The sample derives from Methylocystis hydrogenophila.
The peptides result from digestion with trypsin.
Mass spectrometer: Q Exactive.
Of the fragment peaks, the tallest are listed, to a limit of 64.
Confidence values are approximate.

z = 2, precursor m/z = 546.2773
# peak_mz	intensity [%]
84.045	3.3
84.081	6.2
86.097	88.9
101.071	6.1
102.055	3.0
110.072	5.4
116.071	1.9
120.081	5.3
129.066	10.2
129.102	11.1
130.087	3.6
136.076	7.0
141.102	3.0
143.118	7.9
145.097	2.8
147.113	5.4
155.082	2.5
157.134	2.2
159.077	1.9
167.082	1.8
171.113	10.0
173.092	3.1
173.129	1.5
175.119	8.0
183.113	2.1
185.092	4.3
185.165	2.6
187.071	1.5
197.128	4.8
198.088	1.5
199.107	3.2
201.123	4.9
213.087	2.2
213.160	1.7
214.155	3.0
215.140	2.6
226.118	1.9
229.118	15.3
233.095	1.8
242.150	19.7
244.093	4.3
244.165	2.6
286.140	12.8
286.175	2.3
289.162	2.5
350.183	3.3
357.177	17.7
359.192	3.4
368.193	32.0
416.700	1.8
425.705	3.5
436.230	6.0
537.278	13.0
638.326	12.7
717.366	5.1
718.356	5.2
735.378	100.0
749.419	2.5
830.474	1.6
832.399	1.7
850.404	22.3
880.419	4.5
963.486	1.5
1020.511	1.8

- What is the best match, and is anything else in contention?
  AGLDPTTFNR
How sure: very strong

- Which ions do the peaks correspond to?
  {"L/I immonium": 86.097, "a2": 101.071, "F immonium": 120.081, "b2": 129.066, "internal-GL-CO": 143.118, "internal-GL": 171.113, "y1": 175.119, "internal-DP-CO": 185.092, "internal-PT": 199.107, "internal-LD-CO": 201.123, "internal-DP": 213.087, "a3": 214.155, "internal-LD": 229.118, "b3": 242.150, "internal-GLD": 286.140, "y2": 289.162, "b4": 357.177, "y6-H2O 2+": 359.192, "y6 2+": 368.193, "y7-H2O 2+": 416.700, "y7 2+": 425.705, "y3": 436.230, "y4": 537.278, "y5": 638.326, "y6-H2O": 717.366, "y6-NH3": 718.356, "y6": 735.378, "y7-H2O": 832.399, "y7": 850.404, "y8": 963.486, "y9": 1020.511}

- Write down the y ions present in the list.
  y1, y2, y3, y4, y5, y6, y7, y8 and y9.

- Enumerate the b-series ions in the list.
  b2, b3 and b4.